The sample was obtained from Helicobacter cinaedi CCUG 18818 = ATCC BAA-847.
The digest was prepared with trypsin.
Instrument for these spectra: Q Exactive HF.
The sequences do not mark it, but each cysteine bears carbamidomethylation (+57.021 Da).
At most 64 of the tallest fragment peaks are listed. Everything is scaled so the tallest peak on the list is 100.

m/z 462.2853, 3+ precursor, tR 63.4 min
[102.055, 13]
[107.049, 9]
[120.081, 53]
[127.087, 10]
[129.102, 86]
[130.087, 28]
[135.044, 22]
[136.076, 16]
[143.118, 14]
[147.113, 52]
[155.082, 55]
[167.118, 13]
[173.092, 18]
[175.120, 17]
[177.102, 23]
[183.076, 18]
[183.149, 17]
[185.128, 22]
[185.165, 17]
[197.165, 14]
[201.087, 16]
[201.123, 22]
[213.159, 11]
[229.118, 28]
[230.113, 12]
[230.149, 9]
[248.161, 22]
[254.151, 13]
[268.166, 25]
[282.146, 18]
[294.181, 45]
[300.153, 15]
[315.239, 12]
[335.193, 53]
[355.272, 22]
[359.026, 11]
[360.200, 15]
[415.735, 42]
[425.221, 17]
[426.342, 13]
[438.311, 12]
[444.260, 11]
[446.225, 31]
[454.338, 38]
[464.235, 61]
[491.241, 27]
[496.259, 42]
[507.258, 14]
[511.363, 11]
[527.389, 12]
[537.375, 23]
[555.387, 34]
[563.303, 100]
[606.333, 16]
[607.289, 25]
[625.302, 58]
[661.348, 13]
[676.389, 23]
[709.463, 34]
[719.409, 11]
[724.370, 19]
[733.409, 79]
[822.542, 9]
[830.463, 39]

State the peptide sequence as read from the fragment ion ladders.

The neutral mass is 1383.834 Da for the 3+ precursor at m/z 462.2853.

Here is the y series, read from the C-terminus and starting from water plus a proton (19.018):
y1 147.113: +128.095 = K
y2 248.161: +101.048 = T
y3 335.193: +87.032 = S
y4 464.235: +129.042 = E
y5 563.303: +99.068 = V
y6 676.389: +113.086 = L/I
y7 733.409: +57.020 = G
y8 830.463: +97.054 = P
Whole peptide (MH+) minus the last y ion: 554.38 = a gap, left open

b series, N-terminal residue first, counted from a proton (1.007):
b ion 355.272: +354.265 = a gap, left open
b ion 454.338: +99.066 = V
b ion 555.387: +101.049 = T
b ion 709.463: +154.076 = possibly G + P (order not shown)
b ion 822.542: +113.079 = L/I

Together the steps give (354.265 Da)VTPGLVESTK, with each open stretch written as its mass. Mass does not tell L from I, so L stands for either.

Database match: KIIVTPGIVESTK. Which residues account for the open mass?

354.265 = KII (calculated 354.263)
Peptide mass: 1383.834 Da (calculated).

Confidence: very strong
Labelled peaks: {"147.113": "y1", "248.161": "y2", "335.193": "y3", "464.235": "y4", "563.303": "y5", "676.389": "y6", "733.409": "y7", "830.463": "y8", "415.735": "y8(2+)", "355.272": "b3", "454.338": "b4", "555.387": "b5", "709.463": "b7", "822.542": "b8", "129.102": "y1-H2O", "130.087": "y1-NH3", "230.149": "y2-H2O", "446.225": "y4-H2O", "537.375": "b5-H2O", "426.342": "a4", "527.389": "a5", "127.087": "internal PG-CO", "155.082": "internal PG", "185.165": "internal IV-CO", "201.123": "internal VT", "213.159": "internal IV", "229.118": "internal VE", "268.166": "internal PGI", "102.055": "Imm-E"}
Apparently also in the isolation window: EAVEAMFK (2+, m/z 462.73): b2 201.087, y2 294.181, b3 300.153, y3 425.221, y4 496.259, y5 625.302, y6 724.370